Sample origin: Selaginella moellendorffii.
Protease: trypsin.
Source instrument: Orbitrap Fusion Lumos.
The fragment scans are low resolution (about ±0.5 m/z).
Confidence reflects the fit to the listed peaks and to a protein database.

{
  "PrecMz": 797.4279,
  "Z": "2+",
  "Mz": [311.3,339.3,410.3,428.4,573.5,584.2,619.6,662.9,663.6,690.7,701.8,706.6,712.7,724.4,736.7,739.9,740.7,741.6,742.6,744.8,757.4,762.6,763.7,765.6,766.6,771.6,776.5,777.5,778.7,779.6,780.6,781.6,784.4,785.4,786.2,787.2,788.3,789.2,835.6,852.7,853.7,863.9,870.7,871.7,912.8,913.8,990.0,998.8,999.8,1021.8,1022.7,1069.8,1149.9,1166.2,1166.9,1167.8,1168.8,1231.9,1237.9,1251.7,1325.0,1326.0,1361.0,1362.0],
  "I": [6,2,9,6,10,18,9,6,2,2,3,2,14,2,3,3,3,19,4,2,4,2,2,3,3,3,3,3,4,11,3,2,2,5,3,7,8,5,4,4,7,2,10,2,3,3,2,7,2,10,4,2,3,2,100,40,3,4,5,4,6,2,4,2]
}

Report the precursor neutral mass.
Neutral mass = 2 × (m/z − 1.00728) = 1592.841 Da.

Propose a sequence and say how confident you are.
  AVVSAPAQEPAPLESK (0.99)

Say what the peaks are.
410.3 [b5-H2O] | 428.4 [b5] | 573.5 [y5] | 584.2 [y11++] | 619.6 [y12++] | 706.6 [b8-H2O] | 712.7 [y14++] | 741.6 [y7] | 742.6 [y7 isotope] | 788.3 [precursor-H2O++] | 835.6 [b9-H2O] | 852.7 [y8-H2O] | 870.7 [y8] | 871.7 [y8 isotope] | 998.8 [y9] | 999.8 [y9 isotope] | 1021.8 [b11] | 1022.7 [b11 isotope] | 1069.8 [y10] | 1166.9 [y11] | 1167.8 [y11 isotope] | 1231.9 [b13] | 1237.9 [y12] | 1325.0 [y13] | 1326.0 [y13 isotope] | 1361.0 [b14] | 1362.0 [b14 isotope]

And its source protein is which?
Flavodoxin-like domain-containing protein (SELMODRAFT_143660, D8R4M7), residues 50 to 65 (not unique: other genes encoding it, 1).

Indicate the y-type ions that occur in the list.
y5, y7, y8, y9, y10, y11, y12, y13 and y14.

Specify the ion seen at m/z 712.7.
Peak m/z 712.7 -> y14++: the last 14 residues (VSAPAQEPAPLESK), charge 2+.

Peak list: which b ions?
b5, b11, b13 and b14.